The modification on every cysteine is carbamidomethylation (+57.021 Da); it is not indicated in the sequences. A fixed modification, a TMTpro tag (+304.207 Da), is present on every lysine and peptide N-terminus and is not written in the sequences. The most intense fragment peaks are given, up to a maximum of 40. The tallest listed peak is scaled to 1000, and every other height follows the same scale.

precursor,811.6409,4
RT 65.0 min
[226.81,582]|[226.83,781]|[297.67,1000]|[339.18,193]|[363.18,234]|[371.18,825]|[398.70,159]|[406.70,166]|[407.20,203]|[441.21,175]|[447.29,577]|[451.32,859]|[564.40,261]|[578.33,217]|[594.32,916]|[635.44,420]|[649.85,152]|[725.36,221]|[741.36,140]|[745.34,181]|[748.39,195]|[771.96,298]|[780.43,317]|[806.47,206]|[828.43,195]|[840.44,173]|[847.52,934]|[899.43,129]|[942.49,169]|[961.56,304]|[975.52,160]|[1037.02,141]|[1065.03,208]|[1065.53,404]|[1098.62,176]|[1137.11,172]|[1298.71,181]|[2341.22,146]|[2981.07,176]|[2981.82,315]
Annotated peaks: 447.29 is b2, 451.32 is y1, 564.40 is y2, 594.32 is b3, 635.44 is y3, 649.85 is y9(2+), 741.36 is b4, 748.39 is b5-CH4SO, 828.43 is y12(2+), 847.52 is y5, 899.43 is b6, 942.49 is y14(2+), 961.56 is y6, 1065.03 is y17(2+), 1065.53 is y17(2+) iso1, 1098.62 is y7, 1298.71 is y9
Potential peptides: {"AAM(ox)M(ox)ASSEGGMDIEEVAEHNPDAIK": 0.98}
PTMs: oxidation on M3 and oxidation on M4
Formula: C122[13C]14H221N31[15N]4O49S3
Theoretical neutral mass: 3242.5391 Da
Precursor mass error: -1.4 ppm
Matched intensity: 47%
Protein: Succinate--CoA ligase [ADP-forming] subunit beta (sucC, Q6MGW1)
Location: 121-145
Precursor neutral mass: 3242.534 Da

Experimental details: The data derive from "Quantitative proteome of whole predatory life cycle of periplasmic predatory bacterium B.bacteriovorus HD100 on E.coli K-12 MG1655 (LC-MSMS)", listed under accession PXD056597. Derived from Bdellovibrio bacteriovorus HD100. Sample conditions: strain: HD100 and K-12 MG1655; material: cell pellet; genotype: wild type; medium: Ca/HEPES buffer. Digestion: trypsin. The mass spectrometer was Orbitrap Fusion Lumos.